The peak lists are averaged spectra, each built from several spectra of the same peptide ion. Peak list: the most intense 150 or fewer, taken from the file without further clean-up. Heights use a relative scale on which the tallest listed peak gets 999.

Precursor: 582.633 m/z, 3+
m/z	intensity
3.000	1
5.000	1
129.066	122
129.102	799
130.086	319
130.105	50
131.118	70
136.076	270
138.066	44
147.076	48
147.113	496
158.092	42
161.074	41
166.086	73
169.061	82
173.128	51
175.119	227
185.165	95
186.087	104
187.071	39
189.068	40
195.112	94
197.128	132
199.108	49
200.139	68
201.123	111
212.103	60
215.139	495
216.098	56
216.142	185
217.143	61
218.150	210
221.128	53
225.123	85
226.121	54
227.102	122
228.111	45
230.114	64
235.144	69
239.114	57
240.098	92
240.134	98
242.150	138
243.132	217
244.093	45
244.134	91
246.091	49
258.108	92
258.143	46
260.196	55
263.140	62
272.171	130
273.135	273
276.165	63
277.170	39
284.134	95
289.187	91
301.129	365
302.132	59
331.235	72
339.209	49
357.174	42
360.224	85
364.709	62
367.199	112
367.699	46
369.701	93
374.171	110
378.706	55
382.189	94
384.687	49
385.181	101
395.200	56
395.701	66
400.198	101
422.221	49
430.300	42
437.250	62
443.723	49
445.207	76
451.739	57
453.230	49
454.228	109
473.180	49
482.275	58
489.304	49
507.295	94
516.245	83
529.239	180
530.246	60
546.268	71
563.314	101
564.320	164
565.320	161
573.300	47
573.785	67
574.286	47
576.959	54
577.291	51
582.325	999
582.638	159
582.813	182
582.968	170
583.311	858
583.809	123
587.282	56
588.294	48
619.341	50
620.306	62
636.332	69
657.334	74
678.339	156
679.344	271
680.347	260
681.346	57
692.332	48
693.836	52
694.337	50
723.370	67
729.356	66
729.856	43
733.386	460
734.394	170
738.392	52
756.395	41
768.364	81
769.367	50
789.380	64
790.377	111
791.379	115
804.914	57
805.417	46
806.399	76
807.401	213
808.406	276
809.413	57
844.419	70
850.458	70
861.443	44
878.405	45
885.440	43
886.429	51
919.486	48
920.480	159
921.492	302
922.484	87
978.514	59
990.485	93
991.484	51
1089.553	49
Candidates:
1. HYVEKVQQ(deam)PEFAAAK (confidence 55%)
2. HYVEKVQ(deam)QPEFAAAK (confidence 45%)
Positional isomers that this scan does not fully resolve.
Organism: Escherichia coli
Fragment assignments for the leading candidate:
- 129.102: y1-18
- 147.113: y1
- 733.386: y7
- 301.129: b2
- 130.086: y1-17
- 273.135: a2
- 136.076: Y immonium
- 218.150: y2
- 529.239: b4
- 582.968: p^3 M+1
- 734.394: y7 M+1
- 582.638: p^3
- 791.379: b14-18^2
- 367.199: y7^2
- 201.123: y2-17
- 374.171: internal PEF
- 454.228: internal VQQ(deam)P
- 400.198: b3
- 382.189: b3-18
- 507.295: y5
- 369.701: b6-18^2
- 990.485: y9
- 289.187: y3
- 360.224: y4
- 516.245: internal PEFAA
- 445.207: internal PEFA
- 657.334: b5
- 844.419: y8-18
- 636.332: y6
- 200.139: y2-18
- 729.356: b12^2
- 620.306: b10^2
- 530.246: b4 M+1
- 302.132: b2 M+1
- 804.914: y14^2
- 587.282: internal PEFAAA
- 378.706: b6^2
- 576.959: p-17^3
- 738.392: b6-18
- 693.836: b11^2
- 991.484: y9 M+1
- 577.291: p-17^3 M+1
- 694.337: b11^2 M+1
- 130.105: y1-18 M+1
- 1089.553: y10
- 805.417: y14^2 M+1
- 367.699: y7^2 M+1
- 729.856: b12^2 M+1
- 357.174: internal VQQ(deam)
- 756.395: b6

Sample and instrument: The biological material was derived from Escherichia coli. The peptide ions were fragmented by HCD.